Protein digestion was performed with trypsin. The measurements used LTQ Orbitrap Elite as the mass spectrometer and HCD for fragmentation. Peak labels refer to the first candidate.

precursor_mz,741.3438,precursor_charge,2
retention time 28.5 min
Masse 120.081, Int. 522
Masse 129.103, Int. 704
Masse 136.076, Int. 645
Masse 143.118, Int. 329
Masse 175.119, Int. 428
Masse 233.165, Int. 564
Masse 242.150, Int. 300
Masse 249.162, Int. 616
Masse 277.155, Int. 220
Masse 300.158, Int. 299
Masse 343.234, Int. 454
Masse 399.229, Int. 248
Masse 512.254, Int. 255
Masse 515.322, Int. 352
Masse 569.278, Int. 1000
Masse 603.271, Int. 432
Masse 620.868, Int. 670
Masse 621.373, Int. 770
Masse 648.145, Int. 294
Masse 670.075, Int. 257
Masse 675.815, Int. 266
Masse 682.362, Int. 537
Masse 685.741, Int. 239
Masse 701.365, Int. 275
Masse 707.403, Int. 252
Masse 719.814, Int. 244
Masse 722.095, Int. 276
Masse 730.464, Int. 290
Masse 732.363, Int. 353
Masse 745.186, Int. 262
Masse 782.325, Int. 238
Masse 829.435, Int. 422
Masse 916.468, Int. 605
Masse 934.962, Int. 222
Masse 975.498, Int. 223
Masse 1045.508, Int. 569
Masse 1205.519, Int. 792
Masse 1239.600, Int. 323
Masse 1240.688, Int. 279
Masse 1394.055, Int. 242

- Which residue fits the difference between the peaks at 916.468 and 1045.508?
  The residue mass of glutamate (E) is 129.043, which matches the gap of 129.040.

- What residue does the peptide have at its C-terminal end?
  R (arginine).

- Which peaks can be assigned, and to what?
  y1 +R = 175.119 | y4 +AEH = 512.254 | y5 +G = 569.278 | y6 +L = 682.362 | y7 +F = 829.435 | y8 +S = 916.468 | y9 +E = 1045.508 | y10++ +C(+57.02) = 603.271 | b2 +IY = 277.155 | b6-H2O = 782.325 | a2 = 249.162 | internal LGA = 242.150 | imm F = 120.081 | imm Y = 136.076

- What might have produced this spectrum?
  - IYC(+57.02)ESFLGAEHR (confidence 99%)

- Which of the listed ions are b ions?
  b2.

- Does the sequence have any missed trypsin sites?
  It has none.